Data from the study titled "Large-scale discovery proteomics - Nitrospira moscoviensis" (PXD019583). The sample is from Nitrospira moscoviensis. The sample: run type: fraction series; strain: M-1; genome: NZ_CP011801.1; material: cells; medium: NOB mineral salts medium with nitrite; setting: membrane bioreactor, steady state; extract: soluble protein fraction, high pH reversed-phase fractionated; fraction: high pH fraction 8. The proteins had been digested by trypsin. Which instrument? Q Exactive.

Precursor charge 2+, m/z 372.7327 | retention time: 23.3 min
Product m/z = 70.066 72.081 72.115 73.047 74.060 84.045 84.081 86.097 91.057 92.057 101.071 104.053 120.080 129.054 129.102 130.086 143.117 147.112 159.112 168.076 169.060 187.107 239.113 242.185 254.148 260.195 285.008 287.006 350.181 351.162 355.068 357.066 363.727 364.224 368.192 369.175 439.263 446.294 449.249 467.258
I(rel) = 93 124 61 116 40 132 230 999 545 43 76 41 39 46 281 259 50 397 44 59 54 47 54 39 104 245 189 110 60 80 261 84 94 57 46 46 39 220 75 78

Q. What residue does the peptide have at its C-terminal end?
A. K, lysine.

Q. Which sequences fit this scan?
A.
* QGISVLK	99%

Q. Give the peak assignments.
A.
| m/z | ion |
|---|---|
| 147.11 | y1+ |
| 260.20 | y2+ |
| 446.29 | y4+ |
| 129.10 | y1-H2O+ |
| 130.09 | y1-NH3+ |
| 242.19 | y2-H2O+ |
| 168.08 | b2-H2O+ |
| 169.06 | b2-NH3+ |
| 368.19 | b4-H2O+ |
| 369.18 | b4-NH3+ |
| 467.26 | b5-H2O+ |
| 101.07 | a1+ |
| 363.73 | precursor-H2O++ |
| 364.22 | precursor-NH3++ |
| 159.11 | int(SV-CO) |
| 187.11 | int(SV) |
| 72.08 | immonium V |
| 84.05 | immonium Q-NH3 |
| 84.08 | immonium K-NH3 |
| 86.10 | immonium L/I |

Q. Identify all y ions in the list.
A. y1, y2 and y4.

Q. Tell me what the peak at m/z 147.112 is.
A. Peak m/z 147.112 -> y1+: the last residue (K), charge 1+.

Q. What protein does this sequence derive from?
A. Multidrug efflux system protein (NITMOv2_0025, A0A0K2G6J6), residues 126 to 132.